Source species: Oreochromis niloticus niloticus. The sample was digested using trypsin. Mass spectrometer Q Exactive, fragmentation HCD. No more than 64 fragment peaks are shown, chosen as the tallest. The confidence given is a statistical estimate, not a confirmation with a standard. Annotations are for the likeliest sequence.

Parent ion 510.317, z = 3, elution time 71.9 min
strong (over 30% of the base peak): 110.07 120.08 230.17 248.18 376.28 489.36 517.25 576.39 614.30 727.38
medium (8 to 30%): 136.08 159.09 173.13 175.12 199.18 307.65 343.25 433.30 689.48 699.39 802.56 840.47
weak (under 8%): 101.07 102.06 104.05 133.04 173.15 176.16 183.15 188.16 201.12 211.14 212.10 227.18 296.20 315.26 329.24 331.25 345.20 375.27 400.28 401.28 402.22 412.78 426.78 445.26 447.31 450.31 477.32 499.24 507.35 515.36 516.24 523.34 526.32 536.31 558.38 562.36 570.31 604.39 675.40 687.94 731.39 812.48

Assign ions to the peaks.
376.28 → y1 +K[TMT6plex]
489.36 → y2 +L
576.39 → y3 +S
689.48 → y4 +I
802.56 → y5 +L
345.20 → b1 +[TMT6plex]-N[Deamidated]
402.22 → b2 +G
517.25 → b3 +D
614.30 → b4 +P
727.38 → b5 +I
840.47 → b6 +L
558.38 → y3-H2O
499.24 → b3-H2O
699.39 → a5
812.48 → a6
173.13 → internal IS-CO
183.15 → internal PI-CO
199.18 → internal IL-CO
201.12 → internal IS
211.14 → internal PI
227.18 → internal IL
230.17 → tag ion

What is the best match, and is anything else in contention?
* [TMT6plex]-N[Deamidated]GDPILISLK[TMT6plex] [99%]